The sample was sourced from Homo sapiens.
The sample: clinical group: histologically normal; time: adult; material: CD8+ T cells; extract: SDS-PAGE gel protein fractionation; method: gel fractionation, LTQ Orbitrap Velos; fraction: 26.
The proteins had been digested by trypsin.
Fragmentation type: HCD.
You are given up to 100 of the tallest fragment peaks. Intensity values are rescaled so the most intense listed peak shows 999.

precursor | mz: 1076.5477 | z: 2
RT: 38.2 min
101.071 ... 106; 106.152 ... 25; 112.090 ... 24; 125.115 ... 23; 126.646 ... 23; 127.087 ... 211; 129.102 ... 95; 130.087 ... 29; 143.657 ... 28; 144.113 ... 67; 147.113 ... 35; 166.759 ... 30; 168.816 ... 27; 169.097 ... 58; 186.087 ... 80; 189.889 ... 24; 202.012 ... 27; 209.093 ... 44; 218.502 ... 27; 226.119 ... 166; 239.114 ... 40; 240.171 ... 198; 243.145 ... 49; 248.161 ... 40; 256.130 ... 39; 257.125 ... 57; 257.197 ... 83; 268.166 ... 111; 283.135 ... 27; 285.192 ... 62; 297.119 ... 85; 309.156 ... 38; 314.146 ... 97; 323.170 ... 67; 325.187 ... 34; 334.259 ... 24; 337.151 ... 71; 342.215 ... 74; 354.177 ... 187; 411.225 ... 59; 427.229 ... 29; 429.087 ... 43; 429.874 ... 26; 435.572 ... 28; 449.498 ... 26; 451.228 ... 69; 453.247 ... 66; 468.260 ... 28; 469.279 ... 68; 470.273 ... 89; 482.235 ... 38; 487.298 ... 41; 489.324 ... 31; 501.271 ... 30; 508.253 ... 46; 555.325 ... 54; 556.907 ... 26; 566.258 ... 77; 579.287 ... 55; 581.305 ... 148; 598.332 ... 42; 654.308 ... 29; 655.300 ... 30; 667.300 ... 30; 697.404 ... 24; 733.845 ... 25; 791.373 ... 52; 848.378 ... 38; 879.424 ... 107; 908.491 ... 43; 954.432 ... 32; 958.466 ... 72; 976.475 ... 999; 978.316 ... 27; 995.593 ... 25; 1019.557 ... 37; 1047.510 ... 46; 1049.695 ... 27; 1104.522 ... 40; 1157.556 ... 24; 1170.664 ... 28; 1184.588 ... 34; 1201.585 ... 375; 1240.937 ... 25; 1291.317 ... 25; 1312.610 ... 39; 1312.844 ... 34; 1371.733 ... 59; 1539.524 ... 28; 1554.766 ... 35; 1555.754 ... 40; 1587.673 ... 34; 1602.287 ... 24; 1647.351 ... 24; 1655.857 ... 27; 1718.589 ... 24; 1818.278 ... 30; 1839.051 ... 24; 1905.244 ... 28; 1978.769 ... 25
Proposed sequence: (+43.01)-KIGQQPQQPGAPPQQDYTK, 0.70; alternatively K(+43.01)IGQQPQQPGAPPQQDYTK, 0.25
Protein match: Far upstream element-binding protein 2 (KHSRP, Q92945); Organism: Homo sapiens; Observed mass: 2151.081 Da
Peak assignments under the best match: 101.071 = immonium Q; 129.102 = y1-H2O; 130.087 = y1-NH3; 144.113 = a1; 147.113 = y1; 169.097 = internal AP; 186.087 = internal GQ; 226.119 = internal QP; 248.161 = y2; 257.125 = internal QQ; 257.197 = a2; 268.166 = b2-NH3; 285.192 = b2; 314.146 = internal GQQ; 323.170 = internal PPQ; 325.187 = b3-NH3; 342.215 = b3; 354.177 = internal QQP; 411.225 = y3; 427.229 = internal IGQQ; 451.228 = internal PQQP; 453.247 = b4-NH3; 470.273 = b4; 482.235 = internal QQPQ; 508.253 = internal PQQPG; 566.258 = internal PPQQD; 579.287 = internal PQQPGA; 581.305 = b5-NH3; 598.332 = b5; 654.308 = y5; 879.424 = y7; 958.466 = y8-H2O; 976.475 = y8; 1047.510 = y9; 1104.522 = y10; 1201.585 = y11; 1312.610 = y12-NH3; 1554.766 = y14